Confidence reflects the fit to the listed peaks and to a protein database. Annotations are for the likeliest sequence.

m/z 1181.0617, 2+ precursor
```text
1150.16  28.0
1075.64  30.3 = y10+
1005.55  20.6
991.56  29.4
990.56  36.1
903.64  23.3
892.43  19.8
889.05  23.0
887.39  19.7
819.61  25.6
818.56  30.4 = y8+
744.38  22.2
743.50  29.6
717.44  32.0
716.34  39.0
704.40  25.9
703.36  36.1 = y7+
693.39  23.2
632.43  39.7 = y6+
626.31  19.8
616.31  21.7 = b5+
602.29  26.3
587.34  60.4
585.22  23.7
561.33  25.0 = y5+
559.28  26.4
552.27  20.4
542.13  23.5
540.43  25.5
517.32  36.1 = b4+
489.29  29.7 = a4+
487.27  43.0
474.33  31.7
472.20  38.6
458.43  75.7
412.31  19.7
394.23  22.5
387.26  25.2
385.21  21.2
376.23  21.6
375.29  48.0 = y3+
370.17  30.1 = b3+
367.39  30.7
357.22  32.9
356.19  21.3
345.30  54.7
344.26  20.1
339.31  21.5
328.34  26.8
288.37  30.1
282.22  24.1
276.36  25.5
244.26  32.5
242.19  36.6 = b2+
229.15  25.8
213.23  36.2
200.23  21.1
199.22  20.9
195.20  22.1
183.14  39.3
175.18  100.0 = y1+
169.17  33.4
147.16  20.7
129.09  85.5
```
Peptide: LQQM(+15.99)VEQLDNAAWDAAADTVR
Confidence in the match: 99%
Alternatives: none
Precursor error: +0.9 ppm; Intensity explained: 23%; Backbone bonds with an ion: 11 of 20; Precursor neutral mass: 2360.109 Da; Stretches of unproven order: L1-Q2, E6-A11, A12-W13, A17-D18, T19-V20

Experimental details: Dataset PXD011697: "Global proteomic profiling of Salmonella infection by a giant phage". Recorded for this sample: organism: Salmonella enterica serovar Typhimurium; material: cells; medium: M9CA medium with glucose. Digested with trypsin. Instrument for these spectra: Orbitrap Fusion Lumos. Low-resolution MS/MS; allow 0.5 m/z on fragment masses.